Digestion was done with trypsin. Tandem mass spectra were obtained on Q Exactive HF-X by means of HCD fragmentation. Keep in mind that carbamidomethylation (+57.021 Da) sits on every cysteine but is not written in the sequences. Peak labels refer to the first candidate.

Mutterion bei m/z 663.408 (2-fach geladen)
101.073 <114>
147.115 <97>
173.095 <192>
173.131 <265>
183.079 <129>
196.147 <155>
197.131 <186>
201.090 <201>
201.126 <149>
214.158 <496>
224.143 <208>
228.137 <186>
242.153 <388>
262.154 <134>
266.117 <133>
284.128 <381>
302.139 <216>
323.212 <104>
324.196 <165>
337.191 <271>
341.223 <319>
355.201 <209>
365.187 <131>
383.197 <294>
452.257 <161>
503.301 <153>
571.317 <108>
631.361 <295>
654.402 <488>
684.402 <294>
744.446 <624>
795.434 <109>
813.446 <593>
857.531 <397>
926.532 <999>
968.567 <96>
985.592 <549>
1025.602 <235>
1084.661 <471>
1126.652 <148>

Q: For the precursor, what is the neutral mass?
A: Multiplying (m/z − 1.00728) by 2 gives a neutral mass of 1324.801 Da.

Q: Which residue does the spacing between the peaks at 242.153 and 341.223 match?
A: Gap of 99.070 observed, consistent with residue mass 99.068 for valine (V).

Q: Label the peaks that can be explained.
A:
ion	m/z
y2 +SR	262.15
y4 +QL	503.30
y5 +Q	631.36
y6 +L	744.45
y7 +I	857.53
y8 +Q	985.59
y9 +V	1084.66
b2 +QL	242.15
b3 +V	341.22
y8-NH3	968.57
b2-H2O	224.14
b3-H2O	323.21
b3-NH3	324.20
b4-NH3	452.26
a1	101.07
a2	214.16
parent-H2O++	654.40
int LS-CO	173.13
int LS	201.13
int VQ	228.14

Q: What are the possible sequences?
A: QLVQILQQLSR
Confidence: secure
Competing matches: none found